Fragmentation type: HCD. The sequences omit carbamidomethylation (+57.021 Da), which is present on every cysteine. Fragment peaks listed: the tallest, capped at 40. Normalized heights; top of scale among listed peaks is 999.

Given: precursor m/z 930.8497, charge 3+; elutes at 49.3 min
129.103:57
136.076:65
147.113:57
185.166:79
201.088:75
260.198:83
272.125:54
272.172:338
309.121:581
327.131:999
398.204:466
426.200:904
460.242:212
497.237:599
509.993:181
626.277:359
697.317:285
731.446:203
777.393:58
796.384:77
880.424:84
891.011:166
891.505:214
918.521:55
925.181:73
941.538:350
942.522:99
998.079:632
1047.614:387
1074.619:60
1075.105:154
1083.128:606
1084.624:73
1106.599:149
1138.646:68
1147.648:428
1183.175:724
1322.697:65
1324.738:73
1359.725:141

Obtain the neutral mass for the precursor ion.
By the relation M = (m/z − 1.00728) × 3, M is 2789.527 Da.

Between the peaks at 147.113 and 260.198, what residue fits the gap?
The residue mass of leucine or isoleucine (L/I) is 113.084, which matches the gap of 113.085.

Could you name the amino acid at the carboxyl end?
K = lysine.

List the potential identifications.
(pyro)-QSQVAEAVLTSQLKAHQEKPNFIIK
Match confidence: high, 99%

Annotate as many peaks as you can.
| m/z | ion |
|---|---|
| 129.103 | y1-H2O |
| 147.113 | y1 |
| 201.088 | int(AE) |
| 260.198 | y2 |
| 272.125 | int(AEA) |
| 309.121 | b3-H2O |
| 327.131 | b3 |
| 398.204 | a4 |
| 426.200 | b4 |
| 497.237 | b5 |
| 626.277 | b6 |
| 697.317 | b7 |
| 731.446 | y6 |
| 796.384 | b8 |
| 891.011 | y15++ |
| 891.505 | y15++ isotope |
| 925.181 | precursor-NH3+++ |
| 941.538 | y16++ |
| 998.079 | y17++ |
| 1047.614 | y18++ |
| 1074.619 | y19-NH3++ |
| 1083.128 | y19++ |
| 1138.646 | y20-H2O++ |
| 1147.648 | y20++ |
| 1183.175 | y21++ |
| 1322.697 | b24++ |
| 1324.738 | y11 |

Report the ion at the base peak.
Identity of m/z 327.131: b3 - the first 3 residues (QSQ), charge 1+.

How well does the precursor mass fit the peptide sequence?
Calculated m/z: 930.8431; error: +7.1 ppm.